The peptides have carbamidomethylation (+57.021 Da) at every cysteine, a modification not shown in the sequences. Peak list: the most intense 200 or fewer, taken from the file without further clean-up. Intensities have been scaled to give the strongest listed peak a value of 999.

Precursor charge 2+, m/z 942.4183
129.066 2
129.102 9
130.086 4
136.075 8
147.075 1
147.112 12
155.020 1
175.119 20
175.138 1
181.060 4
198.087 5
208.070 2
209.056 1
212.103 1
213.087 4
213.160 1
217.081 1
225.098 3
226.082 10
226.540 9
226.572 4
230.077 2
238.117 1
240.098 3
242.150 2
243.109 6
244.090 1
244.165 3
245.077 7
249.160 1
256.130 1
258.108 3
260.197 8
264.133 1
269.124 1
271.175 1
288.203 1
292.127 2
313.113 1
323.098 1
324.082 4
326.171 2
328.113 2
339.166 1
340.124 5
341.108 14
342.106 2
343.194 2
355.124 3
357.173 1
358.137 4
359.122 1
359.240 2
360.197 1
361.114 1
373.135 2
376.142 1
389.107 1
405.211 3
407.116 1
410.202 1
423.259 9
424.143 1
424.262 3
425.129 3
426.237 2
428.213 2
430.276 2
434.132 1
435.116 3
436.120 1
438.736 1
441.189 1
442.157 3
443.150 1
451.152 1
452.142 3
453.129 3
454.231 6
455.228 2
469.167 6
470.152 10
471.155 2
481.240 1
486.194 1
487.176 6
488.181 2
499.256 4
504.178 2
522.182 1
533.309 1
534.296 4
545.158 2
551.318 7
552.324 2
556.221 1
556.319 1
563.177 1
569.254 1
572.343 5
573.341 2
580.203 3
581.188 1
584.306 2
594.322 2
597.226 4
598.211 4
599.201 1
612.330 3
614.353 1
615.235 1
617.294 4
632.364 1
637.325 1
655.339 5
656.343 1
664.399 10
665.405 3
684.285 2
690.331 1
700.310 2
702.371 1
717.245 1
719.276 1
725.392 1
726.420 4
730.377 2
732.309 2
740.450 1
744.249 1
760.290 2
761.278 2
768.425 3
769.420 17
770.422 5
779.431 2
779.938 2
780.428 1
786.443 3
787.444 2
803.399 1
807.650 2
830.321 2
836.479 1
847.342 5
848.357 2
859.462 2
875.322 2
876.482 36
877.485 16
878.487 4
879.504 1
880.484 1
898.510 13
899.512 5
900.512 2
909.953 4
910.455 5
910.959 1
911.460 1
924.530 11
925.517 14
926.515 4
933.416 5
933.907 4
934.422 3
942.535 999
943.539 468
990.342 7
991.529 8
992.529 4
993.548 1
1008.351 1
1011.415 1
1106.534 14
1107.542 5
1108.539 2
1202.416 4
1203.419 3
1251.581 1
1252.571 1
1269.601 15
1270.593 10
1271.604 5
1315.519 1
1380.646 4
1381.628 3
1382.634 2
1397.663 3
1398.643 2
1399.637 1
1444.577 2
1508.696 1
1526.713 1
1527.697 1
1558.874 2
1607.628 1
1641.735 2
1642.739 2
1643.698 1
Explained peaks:
147.112  y_1
260.197  y_2
423.259  y_3
551.318  y_4
664.399  y_5
779.431  y_6
876.482  y_7
991.529  y_8
1106.534  y_9
1269.601  y_10
1397.663  y_11
1526.713  y_12
1641.735  y_13
243.109  b_2
358.137  b_3
487.176  b_4
615.235  b_5
1008.351  b_8
129.102  y_1-H2O
130.086  y_1-NH3
533.309  y_4-H2O
534.296  y_4-NH3
859.462  y_7-NH3
1251.581  y_10-H2O
1380.646  y_11-NH3
690.331  y_11-H2O 2+
1508.696  y_12-H2O
225.098  b_2-H2O
226.082  b_2-NH3
340.124  b_3-H2O
341.108  b_3-NH3
469.167  b_4-H2O
470.152  b_4-NH3
597.226  b_5-H2O
598.211  b_5-NH3
760.290  b_6-H2O
761.278  b_6-NH3
875.322  b_7-H2O
990.342  b_8-H2O
1202.416  b_10-H2O
1315.519  b_11-H2O
1444.577  b_12-NH3
1607.628  b_13-NH3
933.416  parent-H2O 2+
213.087  int(DP)
217.081  int(DE-CO)
230.077  int(ND)
240.098  int(EQ-H2O)
242.150  int(LQ)
245.077  int(DE)
258.108  int(EQ)
264.133  int(QY-CO)
292.127  int(QY)
326.171  int(PDL)
328.113  int(DDP)
355.124  int(DEQ-H2O)
359.122  int(NDE)
373.135  int(DEQ)
405.211  int(LQY)
454.231  int(PDLQ)
522.182  int(QYDD)
617.294  int(PDLQY)
730.377  int(PDLQYL)
136.075  imm Y
424.262  y_3 isotope
471.155  b_4-NH3 isotope
488.181  b_4 isotope
552.324  y_4 isotope
665.405  y_5 isotope
780.428  y_6 isotope
877.485  y_7 isotope
878.487  y_7 2nd isotope
992.529  y_8 isotope
1107.542  y_9 isotope
1108.539  y_9 2nd isotope
1203.419  b_10-H2O isotope
1642.739  y_13 isotope
Proposed peptides: {"QNDEQYDDPDLQYLK": "confident, 99%"}
Modified residues: none; Matched intensity: 17%; Bonds covered: 13 of 14; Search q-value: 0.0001; Taxon: Fervidobacterium pennivorans; Neutral mass: 1882.822 Da; Residues whose order the peaks leave open: Q1-N2

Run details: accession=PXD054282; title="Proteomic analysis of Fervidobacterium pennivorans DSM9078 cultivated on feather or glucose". This one is from Fervidobacterium pennivorans DSM 9078. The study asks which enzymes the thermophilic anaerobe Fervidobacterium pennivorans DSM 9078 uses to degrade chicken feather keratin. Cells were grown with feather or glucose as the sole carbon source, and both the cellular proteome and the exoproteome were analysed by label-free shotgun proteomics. The sample: strain: DSM 9078; genome: CP003260. Protein cleavage by trypsin. MS used: Orbitrap Exploris 480.